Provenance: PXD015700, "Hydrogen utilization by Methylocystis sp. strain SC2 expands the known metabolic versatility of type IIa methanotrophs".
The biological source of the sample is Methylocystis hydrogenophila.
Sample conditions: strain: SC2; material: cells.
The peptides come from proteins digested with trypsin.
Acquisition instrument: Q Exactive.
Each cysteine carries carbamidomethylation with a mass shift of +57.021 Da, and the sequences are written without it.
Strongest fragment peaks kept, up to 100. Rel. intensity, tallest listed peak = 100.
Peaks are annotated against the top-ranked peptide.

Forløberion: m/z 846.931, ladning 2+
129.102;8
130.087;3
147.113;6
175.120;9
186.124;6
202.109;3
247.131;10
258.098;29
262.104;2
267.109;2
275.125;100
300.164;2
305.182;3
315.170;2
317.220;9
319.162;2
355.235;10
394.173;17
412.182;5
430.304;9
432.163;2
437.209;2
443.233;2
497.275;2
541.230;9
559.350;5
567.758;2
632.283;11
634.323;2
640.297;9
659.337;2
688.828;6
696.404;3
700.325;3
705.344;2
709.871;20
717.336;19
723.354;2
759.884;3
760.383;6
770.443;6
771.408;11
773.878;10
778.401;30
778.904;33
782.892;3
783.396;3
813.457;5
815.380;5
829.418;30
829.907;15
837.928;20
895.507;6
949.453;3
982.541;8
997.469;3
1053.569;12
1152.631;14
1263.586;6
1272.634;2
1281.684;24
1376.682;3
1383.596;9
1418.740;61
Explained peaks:
147.113 y1
317.220 y3
430.304 y4
559.350 y5
696.404 y6
895.507 y8
982.541 y9
1053.569 y10
1152.631 y11
1281.684 y12
1418.740 y13
709.871 y13++
778.401 y14++
275.125 b2
412.182 b3
541.230 b4
640.297 b5
997.469 b9
567.758 b10++
1263.586 b11
632.283 b11++
688.828 b12++
717.336 b13++
773.878 b14++
129.102 y1-H2O
130.087 y1-NH3
394.173 b3-H2O
247.131 a2
837.928 precursor-H2O++
267.109 internal-HE
778.904 y14++ 13C
Best hit: HHHEVASAQHELGLK, 0.99
Calculated mass: 1691.8492 Da
Share of listed intensity explained: 72%
Bonds covered: 13 of 14